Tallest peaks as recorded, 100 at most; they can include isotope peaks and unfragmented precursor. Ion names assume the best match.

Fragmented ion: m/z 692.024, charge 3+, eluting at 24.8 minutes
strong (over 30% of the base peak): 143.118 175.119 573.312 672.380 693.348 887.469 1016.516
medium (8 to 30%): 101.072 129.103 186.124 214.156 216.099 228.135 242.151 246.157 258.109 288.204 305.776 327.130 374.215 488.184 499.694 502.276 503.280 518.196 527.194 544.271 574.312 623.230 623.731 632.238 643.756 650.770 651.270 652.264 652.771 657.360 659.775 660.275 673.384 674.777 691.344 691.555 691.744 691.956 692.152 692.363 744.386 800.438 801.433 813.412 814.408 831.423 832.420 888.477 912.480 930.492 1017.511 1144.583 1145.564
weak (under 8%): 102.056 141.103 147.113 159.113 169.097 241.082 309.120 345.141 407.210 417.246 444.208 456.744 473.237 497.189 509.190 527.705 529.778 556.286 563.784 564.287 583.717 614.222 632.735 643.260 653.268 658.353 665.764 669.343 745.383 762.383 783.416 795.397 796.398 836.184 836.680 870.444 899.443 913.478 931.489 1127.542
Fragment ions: 175.119 y1; 246.157 y2; 374.215 y3; 502.276 y4; 573.312 y5; 672.380 y6; 800.438 y7; 887.469 y8; 1016.516 y9; 1144.583 y10; 473.237 b4; 544.271 b5; 657.360 b6; 744.386 b7; 831.423 b8; 930.492 b9; 529.778 b10^2+; 556.286 y5-17; 783.416 y7-17; 870.444 y8-17; 1127.542 y10-17; 563.784 y10-18^2+; 813.412 b8-18; 407.210 b8-18^2+; 912.480 b9-18; 456.744 b9-18^2+; 216.099 internal-SQ; 228.135 internal-VQ; 258.109 internal-QE; 327.130 internal-QES-18; 345.141 internal-QES; 444.208 internal-SVQE; 101.072 imm(Q); 102.056 imm(E); 503.280 y4 isotope; 564.287 y10-18^2+ isotope; 574.312 y5 isotope; 673.384 y6 isotope; 745.383 b7 isotope; 832.420 b8 isotope; 888.477 y8 isotope; 913.478 b9-18 isotope; 931.489 b9 isotope; 1017.511 y9 isotope
Plausible peptides: {"[Carbamidomethyl]-TAKDALSSVQESQVAQQAR": 0.40, "TAK[Carbamidomethyl]DALSSVQESQVAQQAR": 0.20, "TAKD[Carbamidomethyl]ALSSVQESQVAQQAR": 0.10}
Positional isomers that this scan does not fully resolve.
Neutral mass: 2073.050 Da

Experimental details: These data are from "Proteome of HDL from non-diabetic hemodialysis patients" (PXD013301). The sample analysed here came from Homo sapiens. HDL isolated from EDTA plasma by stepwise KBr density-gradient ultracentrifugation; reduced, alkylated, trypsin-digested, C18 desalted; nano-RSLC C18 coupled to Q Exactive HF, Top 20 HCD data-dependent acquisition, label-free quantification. Recorded for this sample: material: HDL from plasma; clinical group: healthy control (potential kidney donor). Digest: trypsin.